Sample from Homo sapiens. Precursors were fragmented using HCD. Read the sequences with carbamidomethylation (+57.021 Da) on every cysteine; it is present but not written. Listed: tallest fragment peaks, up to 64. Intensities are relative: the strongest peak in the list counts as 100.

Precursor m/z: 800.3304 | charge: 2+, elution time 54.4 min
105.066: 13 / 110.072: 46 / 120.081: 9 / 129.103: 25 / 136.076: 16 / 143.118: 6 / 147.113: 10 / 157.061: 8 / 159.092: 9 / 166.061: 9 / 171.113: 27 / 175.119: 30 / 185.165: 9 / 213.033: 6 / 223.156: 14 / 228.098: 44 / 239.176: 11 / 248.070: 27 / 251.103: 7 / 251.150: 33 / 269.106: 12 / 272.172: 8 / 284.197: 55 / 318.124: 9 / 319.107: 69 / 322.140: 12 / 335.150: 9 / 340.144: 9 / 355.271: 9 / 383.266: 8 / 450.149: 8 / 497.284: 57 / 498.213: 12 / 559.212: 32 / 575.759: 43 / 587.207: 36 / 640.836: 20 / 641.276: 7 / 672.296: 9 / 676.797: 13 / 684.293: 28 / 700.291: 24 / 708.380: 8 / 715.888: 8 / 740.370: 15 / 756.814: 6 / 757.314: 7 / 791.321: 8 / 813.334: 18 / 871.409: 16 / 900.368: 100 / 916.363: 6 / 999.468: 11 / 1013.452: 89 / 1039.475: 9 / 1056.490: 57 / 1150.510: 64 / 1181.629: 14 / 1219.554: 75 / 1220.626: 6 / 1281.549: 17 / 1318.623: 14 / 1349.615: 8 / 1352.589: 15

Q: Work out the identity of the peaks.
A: 175.119 y1 +R, 335.150 y2 +C, 498.213 y3 +Y, 684.293 y4 +W, 813.334 y5 +E, 900.368 y6 +S, 1013.452 y7 +L, 1150.510 y8 +H, 575.759 y8²⁺, 1281.549 y9 +M, 641.276 y9²⁺, 1352.589 y10 +A, 676.797 y10²⁺, 756.814 y11²⁺ +C, 248.070 b2 +SC, 319.107 b3 +A, 450.149 b4 +M, 587.207 b5 +H, 700.291 b6 +L, 916.363 b8 +SE, 318.124 y2-NH3, 559.212 a5, 672.296 a6, 791.321 parent-H2O²⁺, 223.156 int(HL-CO), 251.150 int(HL), 269.106 int(MH), 340.144 int(AMH), 110.072 imm H, 136.076 imm Y, 159.092 imm W, 757.314 y11²⁺ 13C

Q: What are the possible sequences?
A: {"SCAMHLSEWYCR": 0.99}

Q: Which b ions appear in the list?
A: b2, b3, b4, b5, b6 and b8.